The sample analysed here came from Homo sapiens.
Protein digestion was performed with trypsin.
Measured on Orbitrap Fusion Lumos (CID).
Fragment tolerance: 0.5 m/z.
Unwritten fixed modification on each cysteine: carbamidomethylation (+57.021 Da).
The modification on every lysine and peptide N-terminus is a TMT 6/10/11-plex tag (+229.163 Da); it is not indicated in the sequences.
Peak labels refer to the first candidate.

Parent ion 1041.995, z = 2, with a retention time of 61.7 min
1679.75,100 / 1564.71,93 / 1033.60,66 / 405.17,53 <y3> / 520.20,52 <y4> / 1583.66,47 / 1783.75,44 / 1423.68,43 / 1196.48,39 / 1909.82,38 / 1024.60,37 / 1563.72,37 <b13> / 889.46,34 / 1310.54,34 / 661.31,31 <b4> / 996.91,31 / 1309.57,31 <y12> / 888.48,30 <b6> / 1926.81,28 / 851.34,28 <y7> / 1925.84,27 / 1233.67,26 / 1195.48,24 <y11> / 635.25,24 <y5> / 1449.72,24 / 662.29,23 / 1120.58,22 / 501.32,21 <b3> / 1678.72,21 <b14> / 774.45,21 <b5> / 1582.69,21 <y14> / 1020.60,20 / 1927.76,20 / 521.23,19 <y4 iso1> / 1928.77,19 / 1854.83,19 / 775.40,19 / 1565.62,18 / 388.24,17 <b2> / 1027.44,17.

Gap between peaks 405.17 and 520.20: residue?
The two peaks differ by 115.03; this matches aspartate (D), residue mass 115.03.

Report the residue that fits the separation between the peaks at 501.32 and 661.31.
Observed difference: 159.99. Matching residue: cysteine (C) with carbamidomethylation. Residue mass: 160.03.

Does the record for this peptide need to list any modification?
The answer is no.

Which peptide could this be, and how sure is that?
ASLCLNGSSLSEDDTER
Match probability: 99%